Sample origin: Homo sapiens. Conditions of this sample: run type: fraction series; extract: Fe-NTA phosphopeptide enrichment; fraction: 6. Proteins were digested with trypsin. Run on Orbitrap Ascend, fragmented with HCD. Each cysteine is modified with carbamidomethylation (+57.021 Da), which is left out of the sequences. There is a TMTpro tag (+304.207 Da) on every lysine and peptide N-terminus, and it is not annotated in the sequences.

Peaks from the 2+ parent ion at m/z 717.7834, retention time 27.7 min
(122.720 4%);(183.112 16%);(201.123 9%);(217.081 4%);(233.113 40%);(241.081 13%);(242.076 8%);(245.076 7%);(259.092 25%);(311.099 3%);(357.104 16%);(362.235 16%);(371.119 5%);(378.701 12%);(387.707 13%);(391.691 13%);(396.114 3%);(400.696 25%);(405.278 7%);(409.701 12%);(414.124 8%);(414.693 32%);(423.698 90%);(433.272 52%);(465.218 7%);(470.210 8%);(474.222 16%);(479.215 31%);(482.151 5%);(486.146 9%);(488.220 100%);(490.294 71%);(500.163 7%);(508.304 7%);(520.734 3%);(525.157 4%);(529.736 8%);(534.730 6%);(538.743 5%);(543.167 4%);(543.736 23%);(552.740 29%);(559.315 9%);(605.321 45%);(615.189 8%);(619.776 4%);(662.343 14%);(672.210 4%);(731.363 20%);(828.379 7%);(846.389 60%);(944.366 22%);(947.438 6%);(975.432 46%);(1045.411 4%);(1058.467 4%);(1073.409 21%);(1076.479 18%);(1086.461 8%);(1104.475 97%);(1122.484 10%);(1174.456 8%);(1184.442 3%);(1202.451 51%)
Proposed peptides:
- GAGDGS(ph)DEEVD (prob. 0.99)
Modifications: phosphorylation on S6 | Error: +0.2 ppm | Bond coverage: 8 of 10 | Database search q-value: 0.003 | Protein match: Myosin-9 (MYH9, P35579) | Neutral mass: 1433.552 Da | Residues the ladder does not order: S6-D7, V10-D11
Interpreted peaks: [(217.081, "int. DE-CO"), (233.113, "y2"), (241.081, "int. EE-H2O"), (245.076, "int. DE"), (259.092, "int. EE"), (362.235, "b1"), (405.278, "a2"), (433.272, "b2"), (490.294, "b3"), (605.321, "b4"), (662.343, "b5"), (731.363, "b6-H3PO4"), (846.389, "b7-H3PO4"), (944.366, "b7"), (975.432, "b8-H3PO4"), (1045.411, "a8"), (1073.409, "b8"), (1104.475, "b9-H3PO4"), (1174.456, "a9"), (1184.442, "b9-H2O"), (1202.451, "b9")]